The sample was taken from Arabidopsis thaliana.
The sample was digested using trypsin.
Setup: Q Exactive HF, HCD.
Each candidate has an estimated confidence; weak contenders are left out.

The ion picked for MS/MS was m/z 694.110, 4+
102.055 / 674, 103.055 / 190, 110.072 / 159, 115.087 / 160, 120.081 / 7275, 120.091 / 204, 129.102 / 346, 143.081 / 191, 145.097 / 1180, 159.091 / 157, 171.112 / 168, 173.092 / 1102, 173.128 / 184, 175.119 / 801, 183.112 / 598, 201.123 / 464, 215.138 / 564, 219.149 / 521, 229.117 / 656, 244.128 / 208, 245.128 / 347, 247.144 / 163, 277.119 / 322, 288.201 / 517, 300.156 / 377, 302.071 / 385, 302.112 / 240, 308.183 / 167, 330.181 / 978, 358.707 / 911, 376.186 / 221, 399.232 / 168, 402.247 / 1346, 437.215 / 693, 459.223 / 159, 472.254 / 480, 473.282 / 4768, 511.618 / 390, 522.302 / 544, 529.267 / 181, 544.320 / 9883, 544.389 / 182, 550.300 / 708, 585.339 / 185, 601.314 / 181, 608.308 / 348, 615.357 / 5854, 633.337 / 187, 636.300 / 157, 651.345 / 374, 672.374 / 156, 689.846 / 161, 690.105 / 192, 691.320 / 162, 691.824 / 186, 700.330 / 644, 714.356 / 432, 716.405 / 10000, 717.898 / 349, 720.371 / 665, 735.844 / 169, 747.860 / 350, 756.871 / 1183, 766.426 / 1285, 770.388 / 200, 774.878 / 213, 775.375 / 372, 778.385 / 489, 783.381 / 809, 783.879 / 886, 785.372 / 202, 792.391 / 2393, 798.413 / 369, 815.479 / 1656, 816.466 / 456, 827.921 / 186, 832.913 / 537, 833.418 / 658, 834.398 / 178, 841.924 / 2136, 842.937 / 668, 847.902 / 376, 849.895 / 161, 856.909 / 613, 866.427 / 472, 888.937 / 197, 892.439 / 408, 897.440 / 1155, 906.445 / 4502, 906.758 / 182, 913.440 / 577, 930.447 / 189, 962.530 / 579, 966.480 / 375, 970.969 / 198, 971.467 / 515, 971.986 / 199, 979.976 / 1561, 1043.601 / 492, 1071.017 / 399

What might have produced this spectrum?
EIGHLTFDKDDQLAVEFVTAAANIR (99%)

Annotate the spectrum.
ion	m/z
a1	102.055
Imm-H	110.072
int(AA-CO)	115.087
Imm-F	120.081
int(AA)	143.081
int(TA-CO)	145.097
int(IG)	171.112
int(TA)	173.092
int(VT-CO)	173.128
y1	175.119
int(VT-H2O)	183.112
int(VT)	201.123
a2	215.138
int(FV-CO)	219.149
int(VE)	229.117
int(DK)	244.128
int(FV)	247.144
int(EF)	277.119
y2	288.201
b3	300.156
y6(2+)	308.183
y7(2+)	358.707
int(VEF)	376.186
y8-H2O(2+)	399.232
y3	402.247
b4	437.215
y4	473.282
a5	522.302
y5	544.320
b5	550.300
y6	615.357
b6-H2O	633.337
b11(2+)	636.300
b6	651.345
parent-NH3(4+)	689.846
b12-H2O(2+)	691.320
b12-H2O(2+) iso1	691.824
b12(2+)	700.330
y7	716.405
b13-H2O(2+)	747.860
b13(2+)	756.871
b14-H2O(2+)	783.381
b14-NH3(2+)	783.879
b14(2+)	792.391
b7	798.413
y8	815.479
b15-H2O(2+)	832.913
b15-NH3(2+)	833.418
b15(2+)	841.924
b16-H2O(2+)	897.440
b16(2+)	906.445
b8	913.440
b17-H2O(2+)	970.969
b17-NH3(2+)	971.467
b17(2+)	979.976

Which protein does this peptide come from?
SUMO-activating enzyme subunit 2 (SAE2, Q9SJT1), residues 330 to 354; the same sequence is also encoded elsewhere (other genes: 4).

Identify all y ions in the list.
y1, y2, y3, y4, y5, y6, y7 and y8.

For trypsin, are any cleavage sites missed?
missed=1; after K9.